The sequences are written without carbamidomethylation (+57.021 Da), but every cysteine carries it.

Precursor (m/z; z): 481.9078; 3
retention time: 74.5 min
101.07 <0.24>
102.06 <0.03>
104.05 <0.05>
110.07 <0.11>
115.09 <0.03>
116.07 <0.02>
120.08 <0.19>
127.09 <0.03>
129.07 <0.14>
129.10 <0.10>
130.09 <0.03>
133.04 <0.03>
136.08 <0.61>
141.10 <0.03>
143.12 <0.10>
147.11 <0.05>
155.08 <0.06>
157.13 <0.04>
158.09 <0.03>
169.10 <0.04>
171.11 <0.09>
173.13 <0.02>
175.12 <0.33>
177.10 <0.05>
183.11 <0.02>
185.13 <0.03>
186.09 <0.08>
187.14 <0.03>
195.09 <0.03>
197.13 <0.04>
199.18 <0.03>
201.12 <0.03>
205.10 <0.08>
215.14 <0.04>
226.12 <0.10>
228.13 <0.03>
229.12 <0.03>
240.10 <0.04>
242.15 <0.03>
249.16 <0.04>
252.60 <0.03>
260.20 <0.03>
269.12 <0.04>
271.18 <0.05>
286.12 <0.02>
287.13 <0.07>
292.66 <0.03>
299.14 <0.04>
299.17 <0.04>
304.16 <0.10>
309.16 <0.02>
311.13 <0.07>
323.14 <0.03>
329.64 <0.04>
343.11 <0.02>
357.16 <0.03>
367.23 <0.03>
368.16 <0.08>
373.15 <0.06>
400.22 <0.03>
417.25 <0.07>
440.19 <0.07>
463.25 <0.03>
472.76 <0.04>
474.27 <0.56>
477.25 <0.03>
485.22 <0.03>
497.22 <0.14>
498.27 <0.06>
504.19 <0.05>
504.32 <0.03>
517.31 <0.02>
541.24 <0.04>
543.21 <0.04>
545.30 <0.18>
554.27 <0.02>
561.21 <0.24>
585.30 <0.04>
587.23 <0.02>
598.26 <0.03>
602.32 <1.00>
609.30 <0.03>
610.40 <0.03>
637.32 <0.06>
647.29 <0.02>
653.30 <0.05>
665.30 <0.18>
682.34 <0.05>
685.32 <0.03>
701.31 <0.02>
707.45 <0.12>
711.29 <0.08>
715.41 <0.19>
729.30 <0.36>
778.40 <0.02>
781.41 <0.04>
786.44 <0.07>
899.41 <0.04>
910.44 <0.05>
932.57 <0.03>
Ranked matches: {"MGPAM(ox)GPALGAGIER": "75%", "M(ox)GPAMGPALGAGIER": "20%"}
From protein: Heterogeneous nuclear ribonucleoprotein M (Hnrnpm, Q9D0E1)
Position in protein: 591-605
Taxon: Mus musculus
Labelled peaks under the best match: 101.07 [internal GA-CO]; 102.06 [E immonium]; 104.05 [M immonium]; 127.09 [internal GP-CO]; 129.07 [internal GA]; 141.10 [internal PA-CO]; 143.12 [internal LG-CO]; 155.08 [internal GP]; 157.13 [internal AL-CO]; 158.09 [y1-NH3]; 169.10 [internal PA]; 171.11 [internal LG]; 175.12 [y1]; 185.13 [internal AL]; 186.09 [internal GAG]; 226.12 [internal GPA]; 242.15 [internal ALG]; 286.12 [b3]; 287.13 [y2-NH3]; 292.66 [y6-H2O^2]; 299.17 [internal LGAG]; 304.16 [y2]; 357.16 [b4]; 373.15 [internal GPAM(ox)]; 400.22 [y3-NH3]; 417.25 [y3]; 440.19 [b5-CH4SO]; 474.27 [y4]; 497.22 [b6-CH4SO]; 504.19 [b5]; 541.24 [internal PAM(ox)GPA]; 543.21 [b6-H2O]; 545.30 [y5]; 561.21 [b6]; 585.30 [y6-NH3]; 602.32 [y6]; 665.30 [b8-CH4SO]; 701.31 [a8]; 711.29 [b8-H2O]; 715.41 [y7]; 729.30 [b8]; 786.44 [y8]; 899.41 [b10]

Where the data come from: Sample from Mus musculus. Sample conditions: strain: Pkd1 flox/flox; Pax8rtTA; TetOCre; material: primary kidney cell culture; extract: anti-Anks3 immunoprecipitate, 75 kDa gel band. The digestion used trypsin. Instrument for these spectra: Q Exactive Plus.